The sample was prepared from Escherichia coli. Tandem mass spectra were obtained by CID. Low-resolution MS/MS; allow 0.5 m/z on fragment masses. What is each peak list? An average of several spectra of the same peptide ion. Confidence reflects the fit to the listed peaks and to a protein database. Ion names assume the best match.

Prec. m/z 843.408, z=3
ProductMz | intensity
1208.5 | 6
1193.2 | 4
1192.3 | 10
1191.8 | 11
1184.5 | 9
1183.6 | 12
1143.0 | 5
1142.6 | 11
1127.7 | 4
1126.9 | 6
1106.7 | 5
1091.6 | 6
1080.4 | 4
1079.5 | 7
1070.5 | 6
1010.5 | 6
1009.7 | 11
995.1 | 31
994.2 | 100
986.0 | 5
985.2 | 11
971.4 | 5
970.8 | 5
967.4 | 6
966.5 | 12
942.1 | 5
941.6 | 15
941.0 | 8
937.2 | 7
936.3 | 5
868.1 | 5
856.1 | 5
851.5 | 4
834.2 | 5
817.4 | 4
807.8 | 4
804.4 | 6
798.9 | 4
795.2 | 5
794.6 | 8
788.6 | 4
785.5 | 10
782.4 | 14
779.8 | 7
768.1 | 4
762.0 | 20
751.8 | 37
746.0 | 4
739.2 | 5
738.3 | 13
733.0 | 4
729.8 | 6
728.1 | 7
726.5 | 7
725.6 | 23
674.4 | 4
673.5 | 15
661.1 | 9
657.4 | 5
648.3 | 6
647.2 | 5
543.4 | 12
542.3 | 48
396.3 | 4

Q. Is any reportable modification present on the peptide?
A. None to report.

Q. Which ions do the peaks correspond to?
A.
| m/z | ion |
|---|---|
| 542.3 | y5 |
| 543.4 | y5 13C |
| 648.3 | b5 |
| 657.4 | y6 |
| 661.1 | b10++ |
| 673.5 | y12++ or y17+++ |
| 725.6 | b11++ |
| 738.3 | b18+++ |
| 751.8 | y19+++ |
| 762.0 | b19+++ |
| 851.5 | y8 |
| 868.1 | b14++ |
| 941.0 | y16++ |
| 966.5 | y9 |
| 967.4 | y9 13C |
| 971.4 | b7 |
| 985.2 | b16-H2O++ |
| 994.2 | b16++ |
| 1009.7 | y17++ |
| 1070.5 | b8 |
| 1079.5 | y10 |
| 1080.4 | y10 13C |
| 1106.7 | b18++ |
| 1183.6 | b9 |
| 1184.5 | b9 13C |
| 1191.8 | b20++ |
| 1208.5 | y11 |

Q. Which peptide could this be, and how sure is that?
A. FEAYHWHVIHEIDGHDPQAVK (prob. 99%)

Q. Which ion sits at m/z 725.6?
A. Peak at m/z 725.6, assigned b11++: the first 11 residues (FEAYHWHVIHE), charge 2+.

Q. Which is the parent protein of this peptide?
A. Transketolase 2 (tktB, P33570), residues 204 to 224.

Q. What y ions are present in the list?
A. y5, y6, y8, y9, y10, y11, y16, y17 and y19.

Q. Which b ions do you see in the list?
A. b5, b7, b8, b9, b10, b11, b14, b16, b18, b19 and b20.